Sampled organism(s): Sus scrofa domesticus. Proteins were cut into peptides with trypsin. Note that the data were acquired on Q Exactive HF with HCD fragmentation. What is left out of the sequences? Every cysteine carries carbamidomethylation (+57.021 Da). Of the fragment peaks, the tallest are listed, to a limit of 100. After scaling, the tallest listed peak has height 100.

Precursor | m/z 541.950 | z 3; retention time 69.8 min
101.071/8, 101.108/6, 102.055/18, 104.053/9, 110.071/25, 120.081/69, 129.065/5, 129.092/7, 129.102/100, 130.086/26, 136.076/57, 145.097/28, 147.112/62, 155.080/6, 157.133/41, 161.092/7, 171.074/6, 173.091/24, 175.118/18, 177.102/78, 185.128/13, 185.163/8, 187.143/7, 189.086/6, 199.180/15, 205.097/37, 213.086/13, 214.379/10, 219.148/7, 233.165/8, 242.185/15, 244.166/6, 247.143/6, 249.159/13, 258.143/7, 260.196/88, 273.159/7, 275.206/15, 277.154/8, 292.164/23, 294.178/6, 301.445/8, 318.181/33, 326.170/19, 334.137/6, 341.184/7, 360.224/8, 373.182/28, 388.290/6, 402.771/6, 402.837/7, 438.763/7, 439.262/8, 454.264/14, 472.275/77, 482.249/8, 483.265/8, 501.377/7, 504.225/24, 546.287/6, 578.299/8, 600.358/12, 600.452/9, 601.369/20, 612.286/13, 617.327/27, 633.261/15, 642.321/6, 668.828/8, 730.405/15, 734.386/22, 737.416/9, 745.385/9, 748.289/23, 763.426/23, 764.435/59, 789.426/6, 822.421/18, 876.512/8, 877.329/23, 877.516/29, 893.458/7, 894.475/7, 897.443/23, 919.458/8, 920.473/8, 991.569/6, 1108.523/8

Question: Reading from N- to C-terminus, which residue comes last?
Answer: K, that is, lysine.

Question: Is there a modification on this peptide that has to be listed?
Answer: Yes, as follows: deamidation on N6.

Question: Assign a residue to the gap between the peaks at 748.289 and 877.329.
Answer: Between the peaks lies a gap of 129.040, matching glutamate (E), for which the residue mass is 129.043.

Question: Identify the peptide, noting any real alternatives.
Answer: RTDMEN(deam)EFVIIKK [firm]

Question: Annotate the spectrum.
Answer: immonium K (101.11) | immonium E (102.06) | immonium M (104.05) | immonium F (120.08) | y1-H2O (129.10) | y1-NH3 (130.09) | y1 (147.11) | y2 (275.21) | internal FVI (360.22) | b3 (373.18) | y3 (388.29) | y4 (501.38) | b4 (504.23) | y5 (600.45) | y10-H2O^2 (617.33) | b5 (633.26) | y12^2 (734.39) | b6 (748.29) | b7 (877.33) | y8 (991.57)

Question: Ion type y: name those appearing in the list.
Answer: y1, y2, y3, y4, y5, y8 and y12.

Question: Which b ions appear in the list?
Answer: b3, b4, b5, b6 and b7.

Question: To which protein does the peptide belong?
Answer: Keratin, type II cytoskeletal 8 (KRT4, A0A8D0U081), residues 172 to 184; the same sequence is also encoded elsewhere (other genes: 12).

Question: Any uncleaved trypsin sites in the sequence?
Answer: 2: after R1 and K12.